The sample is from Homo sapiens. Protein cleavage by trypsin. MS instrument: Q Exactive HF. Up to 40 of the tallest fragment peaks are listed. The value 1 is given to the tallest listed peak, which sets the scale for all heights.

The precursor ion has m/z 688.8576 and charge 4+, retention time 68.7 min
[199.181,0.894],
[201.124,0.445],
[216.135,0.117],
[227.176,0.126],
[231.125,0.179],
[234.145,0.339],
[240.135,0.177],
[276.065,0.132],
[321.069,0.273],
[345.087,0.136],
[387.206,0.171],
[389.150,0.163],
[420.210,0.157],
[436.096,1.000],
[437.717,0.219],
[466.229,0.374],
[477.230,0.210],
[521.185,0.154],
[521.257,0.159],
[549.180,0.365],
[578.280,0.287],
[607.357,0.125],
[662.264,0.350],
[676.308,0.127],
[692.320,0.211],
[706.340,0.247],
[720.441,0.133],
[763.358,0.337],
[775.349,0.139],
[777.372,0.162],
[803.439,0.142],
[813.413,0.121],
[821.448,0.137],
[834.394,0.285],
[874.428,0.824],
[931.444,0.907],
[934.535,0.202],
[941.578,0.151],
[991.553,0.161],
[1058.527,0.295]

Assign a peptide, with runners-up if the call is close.
LIC(cam)C(cam)DILDVLDKHLIPAANTGE(cam)SK
Conf.: fairly high, 85%
Alternatives: something unlisted (very low, 15%)

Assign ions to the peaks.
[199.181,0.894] [a2],
[201.124,0.445] [?],
[216.135,0.117] [y2-H2O],
[227.176,0.126] [b2],
[231.125,0.179] [?],
[234.145,0.339] [y2],
[240.135,0.177] [int(PAA)],
[276.065,0.132] [int(C(cam)D)],
[321.069,0.273] [int(C(cam)C(cam))],
[345.087,0.136] [?],
[387.206,0.171] [b3],
[389.150,0.163] [int(C(cam)DI)],
[420.210,0.157] [y3],
[436.096,1.000] [int(C(cam)C(cam)D)],
[437.717,0.219] [?],
[466.229,0.374] [y9(2+)],
[477.230,0.210] [y4],
[521.185,0.154] [?],
[521.257,0.159] [?],
[549.180,0.365] [int(IC(cam)C(cam)D)],
[578.280,0.287] [y5],
[607.357,0.125] [?],
[662.264,0.350] [b5],
[676.308,0.127] [?],
[692.320,0.211] [y6],
[706.340,0.247] [?],
[720.441,0.133] [?],
[763.358,0.337] [y7],
[775.349,0.139] [b6],
[777.372,0.162] [?],
[803.439,0.142] [?],
[813.413,0.121] [?],
[821.448,0.137] [?],
[834.394,0.285] [y8],
[874.428,0.824] [?],
[931.444,0.907] [y9],
[934.535,0.202] [?],
[941.578,0.151] [?],
[991.553,0.161] [?],
[1058.527,0.295] [?]

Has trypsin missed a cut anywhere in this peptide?
1 (after K12).

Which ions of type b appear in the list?
b2, b3, b5 and b6.